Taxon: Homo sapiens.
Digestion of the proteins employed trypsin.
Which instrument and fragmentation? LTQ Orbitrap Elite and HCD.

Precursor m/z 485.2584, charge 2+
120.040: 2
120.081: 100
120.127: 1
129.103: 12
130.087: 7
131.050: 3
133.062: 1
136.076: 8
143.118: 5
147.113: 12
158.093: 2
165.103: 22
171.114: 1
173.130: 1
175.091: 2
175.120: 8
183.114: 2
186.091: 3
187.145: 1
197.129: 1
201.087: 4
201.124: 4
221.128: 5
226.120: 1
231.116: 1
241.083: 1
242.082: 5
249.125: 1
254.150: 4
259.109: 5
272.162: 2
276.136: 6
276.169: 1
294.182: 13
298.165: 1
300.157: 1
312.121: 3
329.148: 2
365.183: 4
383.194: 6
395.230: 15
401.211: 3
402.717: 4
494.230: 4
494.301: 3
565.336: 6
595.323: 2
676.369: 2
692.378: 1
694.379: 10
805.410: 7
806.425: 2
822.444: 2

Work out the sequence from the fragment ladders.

With a charge of 2+, the precursor at m/z 485.2584 amounts to 968.502 Da as a neutral molecule.

Take water plus a proton (19.018) as the start and read the y series from the C-terminus:
y1 147.113: +128.095 = K
y2 294.182: +147.069 = F
y3 395.230: +101.048 = T
y4 494.301: +99.071 = V
y5 565.336: +71.035 = A
y6 694.379: +129.043 = E
y7 822.444: +128.065 = Q
Delta mass, final y ion to intact peptide (MH+): 147.07 = F

The match is FQEAVTFK (calculated mass 968.497 Da).

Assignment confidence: very high, 99%
Fragment assignments: 120.08 Imm-F, 129.10 y_1-H2O, 130.09 y_1-NH3, 143.12 int AV-CO, 147.11 y_1, 171.11 int AV, 173.13 int VT-CO, 183.11 int VT-H2O, 201.09 int EA, 201.12 int VT, 221.13 int TF-CO, 231.12 int TF-H2O, 249.13 int TF, 254.15 int AVT-H2O, 259.11 b_2-NH3, 272.16 int AVT, 276.14 b_2, 276.17 y_2-H2O, 294.18 y_2, 300.16 int EAV, 329.15 int QEA, 395.23 y_3, 402.72 y_7-H2O²⁺, 494.30 y_4, 565.34 y_5, 676.37 y_6-H2O, 694.38 y_6, 805.41 y_7-NH3, 822.44 y_7